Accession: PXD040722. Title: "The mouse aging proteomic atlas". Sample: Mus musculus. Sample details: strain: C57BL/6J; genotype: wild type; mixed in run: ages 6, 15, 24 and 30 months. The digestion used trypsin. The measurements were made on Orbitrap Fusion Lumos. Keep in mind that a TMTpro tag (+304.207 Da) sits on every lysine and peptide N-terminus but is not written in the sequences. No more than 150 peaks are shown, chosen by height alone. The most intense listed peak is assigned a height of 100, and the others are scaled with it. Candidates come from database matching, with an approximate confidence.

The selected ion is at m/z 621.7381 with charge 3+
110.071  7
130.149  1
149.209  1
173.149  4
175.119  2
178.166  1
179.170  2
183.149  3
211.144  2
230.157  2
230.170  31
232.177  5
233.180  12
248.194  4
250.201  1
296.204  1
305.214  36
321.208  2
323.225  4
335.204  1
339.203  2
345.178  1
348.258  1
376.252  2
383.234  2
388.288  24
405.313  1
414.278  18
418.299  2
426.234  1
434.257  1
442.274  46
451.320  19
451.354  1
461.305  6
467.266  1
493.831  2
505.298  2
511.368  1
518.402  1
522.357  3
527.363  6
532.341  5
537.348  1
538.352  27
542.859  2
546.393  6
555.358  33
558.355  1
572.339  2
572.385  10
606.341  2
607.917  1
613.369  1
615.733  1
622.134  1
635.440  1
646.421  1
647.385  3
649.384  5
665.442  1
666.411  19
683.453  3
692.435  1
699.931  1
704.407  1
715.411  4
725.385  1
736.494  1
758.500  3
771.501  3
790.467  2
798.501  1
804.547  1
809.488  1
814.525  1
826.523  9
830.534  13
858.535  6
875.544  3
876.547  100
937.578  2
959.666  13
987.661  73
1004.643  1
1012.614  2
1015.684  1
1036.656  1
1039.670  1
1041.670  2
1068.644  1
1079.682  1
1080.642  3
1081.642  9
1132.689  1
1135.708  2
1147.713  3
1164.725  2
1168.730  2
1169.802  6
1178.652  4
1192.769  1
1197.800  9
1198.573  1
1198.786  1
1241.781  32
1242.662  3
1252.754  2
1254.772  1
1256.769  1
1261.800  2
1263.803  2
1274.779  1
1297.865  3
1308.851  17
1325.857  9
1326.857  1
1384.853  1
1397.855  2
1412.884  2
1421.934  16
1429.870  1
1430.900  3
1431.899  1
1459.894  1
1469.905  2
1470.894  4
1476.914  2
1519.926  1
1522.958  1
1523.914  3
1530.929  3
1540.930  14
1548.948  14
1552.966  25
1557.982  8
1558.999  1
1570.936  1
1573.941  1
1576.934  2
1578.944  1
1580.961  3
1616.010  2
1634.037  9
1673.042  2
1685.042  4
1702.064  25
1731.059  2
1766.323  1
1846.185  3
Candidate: HLKPLQSK
Probability: 99%
Chemical formula: C67[13C]21H150N16[15N]6O20
Calculated mass: 1862.1923 Da
Error: +0.1 ppm
Explained intensity: 53%
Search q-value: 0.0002
Neutral mass: 1862.192 Da
Order not fixed by the main ion series: none
Identified fragments: 110.071 = imm. H | 183.149 = internal PL-CO | 211.144 = internal PL | 305.214 = intact tag | 339.203 = internal PLQ | 414.278 = a1 | 426.234 = internal PLQS | 442.274 = b1 | 451.320 = y1 | 518.402 = internal LK-CO | 527.363 = a2 | 537.348 = b2-H2O | 538.352 = y2 | 542.859 = b4++ | 546.393 = internal LK | 555.358 = b2 | 615.733 = precursor-H2O+++ | 646.421 = y6-NH3++ | 649.384 = y3-NH3 | 666.411 = y3 | 771.501 = internal KPLQ | 858.535 = y5-H2O | 876.547 = y5 | 959.666 = a3 | 987.661 = b3 | 1169.802 = a5 | 1197.800 = b5 | 1297.865 = a6 | 1308.851 = y6 | 1325.857 = b6 | 1326.857 = b6 13C | 1412.884 = b7 | 1421.934 = y7